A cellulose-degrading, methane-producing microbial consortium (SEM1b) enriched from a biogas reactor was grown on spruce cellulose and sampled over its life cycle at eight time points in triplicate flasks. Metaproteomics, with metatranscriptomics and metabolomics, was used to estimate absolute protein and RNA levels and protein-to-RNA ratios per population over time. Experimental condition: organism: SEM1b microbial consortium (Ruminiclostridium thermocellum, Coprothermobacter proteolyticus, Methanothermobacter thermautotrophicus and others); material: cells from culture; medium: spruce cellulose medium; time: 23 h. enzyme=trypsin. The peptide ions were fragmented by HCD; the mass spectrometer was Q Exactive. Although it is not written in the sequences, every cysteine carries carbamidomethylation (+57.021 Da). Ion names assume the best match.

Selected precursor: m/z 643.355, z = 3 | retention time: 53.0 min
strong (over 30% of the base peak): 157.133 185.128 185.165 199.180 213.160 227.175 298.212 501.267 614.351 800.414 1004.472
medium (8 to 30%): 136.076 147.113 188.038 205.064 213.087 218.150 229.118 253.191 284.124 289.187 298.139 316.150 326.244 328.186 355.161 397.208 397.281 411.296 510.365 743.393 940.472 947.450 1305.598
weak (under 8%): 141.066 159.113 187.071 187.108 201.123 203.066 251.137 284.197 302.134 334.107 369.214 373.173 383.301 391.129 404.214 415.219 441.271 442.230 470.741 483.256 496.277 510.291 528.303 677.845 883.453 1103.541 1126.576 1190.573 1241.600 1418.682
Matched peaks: 147.113 y1, 218.150 y2, 289.187 y3, 404.214 y4, 501.267 y5, 251.137 y5 2+, 614.351 y6, 743.393 y7, 800.414 y8, 947.450 y9, 1004.472 y10, 1103.541 y11, 1190.573 y12, 1305.598 y13, 1418.682 y14, 185.128 b2, 298.212 b3, 411.296 b4, 510.365 b5, 201.123 y2-NH3, 483.256 y5-H2O, 883.453 y9-CH4SO, 940.472 y10-CH4SO, 1126.576 y12-CH4SO, 1241.600 y13-CH4SO, 157.133 a2, 383.301 a4, 159.113 internal SV-CO, 185.165 internal IV-CO, 187.071 internal GE, 187.108 internal SV, 199.180 internal II-CO, 203.066 internal DS, 205.064 internal GM[+15.9949], 213.087 internal PD, 213.160 internal IV, 227.175 internal II, 229.118 internal LD, 284.124 internal PDA, 298.139 internal LDS-H2O, 302.134 internal DSV, 316.150 internal LDS, 326.244 internal IIV, 328.186 internal VLD, 334.107 internal M[+15.9949]GE, 355.161 internal PDAA, 391.129 internal GM[+15.9949]GE, 397.208 internal GELP, 415.219 internal VLDS, 441.271 internal IVLD
ID: AIIIVLDSVGM[+15.9949]GELPDAAK
Conf.: very high
Elemental formula: C85H146N20O28S | Matched intensity: 92% | Cleavages seen: 17 of 18 | Protein: Phosphopentomutase (deoB, A3DD83) | Position in protein: 4-22 | Taxon: Acetivibrio thermocellus | Measured neutral mass: 1927.043 Da | Order not fixed by the main ion series: A1-I2